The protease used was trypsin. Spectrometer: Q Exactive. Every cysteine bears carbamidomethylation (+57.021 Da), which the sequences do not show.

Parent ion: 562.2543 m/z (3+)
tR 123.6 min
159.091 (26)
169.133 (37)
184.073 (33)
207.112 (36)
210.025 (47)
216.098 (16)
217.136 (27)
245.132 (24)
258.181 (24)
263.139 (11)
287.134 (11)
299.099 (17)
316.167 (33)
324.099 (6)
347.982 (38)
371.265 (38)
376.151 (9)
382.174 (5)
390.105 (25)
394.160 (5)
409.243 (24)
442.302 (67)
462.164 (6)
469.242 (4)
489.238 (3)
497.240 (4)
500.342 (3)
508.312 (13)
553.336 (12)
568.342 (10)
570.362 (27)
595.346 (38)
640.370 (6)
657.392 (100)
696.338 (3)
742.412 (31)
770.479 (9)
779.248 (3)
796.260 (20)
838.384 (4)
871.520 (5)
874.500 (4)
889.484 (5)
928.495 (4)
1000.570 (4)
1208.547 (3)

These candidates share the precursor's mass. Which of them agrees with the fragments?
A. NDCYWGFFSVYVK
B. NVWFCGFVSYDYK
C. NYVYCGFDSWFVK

A
Count the b and y ions that match: 7 for A, 0 for B and 0 for C.

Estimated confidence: very strong, 99%
Fragment assignments: 409.243 = y3, 508.312 = y4, 595.346 = y5, 742.412 = y6, 889.484 = y7, 390.105 = b3, 796.260 = b6, 928.495 = y8-H2O, 779.248 = b6-NH3, 382.174 = internal FFS, 497.240 = internal FSVY, 159.091 = imm W